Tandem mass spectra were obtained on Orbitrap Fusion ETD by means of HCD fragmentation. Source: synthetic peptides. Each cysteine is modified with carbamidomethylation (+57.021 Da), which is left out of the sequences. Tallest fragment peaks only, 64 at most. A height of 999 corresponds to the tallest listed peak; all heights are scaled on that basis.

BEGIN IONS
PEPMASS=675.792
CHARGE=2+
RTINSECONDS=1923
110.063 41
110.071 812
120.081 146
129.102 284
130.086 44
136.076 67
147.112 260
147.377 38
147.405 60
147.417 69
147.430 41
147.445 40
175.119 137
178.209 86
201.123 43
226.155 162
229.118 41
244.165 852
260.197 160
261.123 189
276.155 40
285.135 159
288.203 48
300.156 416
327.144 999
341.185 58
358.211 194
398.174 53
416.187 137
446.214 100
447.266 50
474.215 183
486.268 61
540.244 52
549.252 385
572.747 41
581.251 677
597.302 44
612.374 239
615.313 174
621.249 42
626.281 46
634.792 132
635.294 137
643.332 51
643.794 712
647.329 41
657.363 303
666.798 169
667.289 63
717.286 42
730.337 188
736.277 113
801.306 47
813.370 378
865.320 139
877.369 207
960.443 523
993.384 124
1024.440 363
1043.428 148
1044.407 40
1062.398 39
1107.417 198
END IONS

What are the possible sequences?
[Acetyl]-FHFM[Oxidation]DEQNPK
Probability correct: 0.85

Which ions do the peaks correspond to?
110.07 immonium H
120.08 immonium F
129.10 y1-H2O
130.09 y1-NH3
147.11 y1
226.16 y2-H2O
244.17 y2
285.14 int HF
327.14 b2
341.19 y3-NH3
358.21 y3
446.21 a3
474.22 b3
486.27 y4
549.25 y9-CH4SO^2
572.75 y9-NH3^2
581.25 y9^2
597.30 y5-H2O
615.31 y5
621.25 b4
643.79 parent-CH4SO^2
666.80 parent-H2O^2
667.29 parent-NH3^2
730.34 y6
736.28 b5
813.37 y7-CH4SO
865.32 b6
877.37 y7
960.44 y8-CH4SO
993.38 b7
1024.44 y8
1043.43 b8-CH4SO
1107.42 b8

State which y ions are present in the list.
y1, y2, y3, y4, y5, y6, y7, y8 and y9.